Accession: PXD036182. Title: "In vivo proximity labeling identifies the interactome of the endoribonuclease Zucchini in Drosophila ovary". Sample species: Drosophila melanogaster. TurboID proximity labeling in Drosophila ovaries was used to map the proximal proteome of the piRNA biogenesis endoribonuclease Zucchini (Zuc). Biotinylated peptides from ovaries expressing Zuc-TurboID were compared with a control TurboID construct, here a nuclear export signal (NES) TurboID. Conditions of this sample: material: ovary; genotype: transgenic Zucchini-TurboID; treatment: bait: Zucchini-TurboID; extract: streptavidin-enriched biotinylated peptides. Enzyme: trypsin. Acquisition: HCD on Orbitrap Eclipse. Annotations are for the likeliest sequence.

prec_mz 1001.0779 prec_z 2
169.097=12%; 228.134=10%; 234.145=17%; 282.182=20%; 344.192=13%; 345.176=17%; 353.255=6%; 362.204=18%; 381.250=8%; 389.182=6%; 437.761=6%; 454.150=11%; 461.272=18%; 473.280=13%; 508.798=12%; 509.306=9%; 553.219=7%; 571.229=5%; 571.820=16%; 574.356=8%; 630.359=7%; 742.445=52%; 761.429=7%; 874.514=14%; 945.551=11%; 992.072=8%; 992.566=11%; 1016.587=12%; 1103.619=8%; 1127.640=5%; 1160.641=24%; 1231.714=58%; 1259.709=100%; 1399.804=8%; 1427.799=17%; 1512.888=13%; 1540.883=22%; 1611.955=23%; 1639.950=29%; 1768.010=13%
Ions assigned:
y2: 234.145
y3: 362.204
y4: 461.272
y5: 574.356
y7: 742.445
y12: 1127.640
b7: 761.429
b8: 874.514
b9: 945.551
b10: 1016.587
b10 2+: 508.798
b11: 1103.619
b12: 1160.641
b13: 1259.709
b13 2+: 630.359
b15: 1427.799
b16: 1540.883
b17: 1639.950
b18: 1768.010
y3-H2O: 344.192
y3-NH3: 345.176
b12-H2O 2+: 571.820
a13: 1231.714
a15: 1399.804
a16: 1512.888
a17: 1611.955
p-H2O 2+: 992.072
p-NH3 2+: 992.566
int. PA: 169.097
int. VQ: 228.134
int. PAL: 282.182
int. VPAL: 381.250
int. PALVQ: 509.306
Top hit: RYALVSAIAASGVPALVQSK 99%
Modified residues: none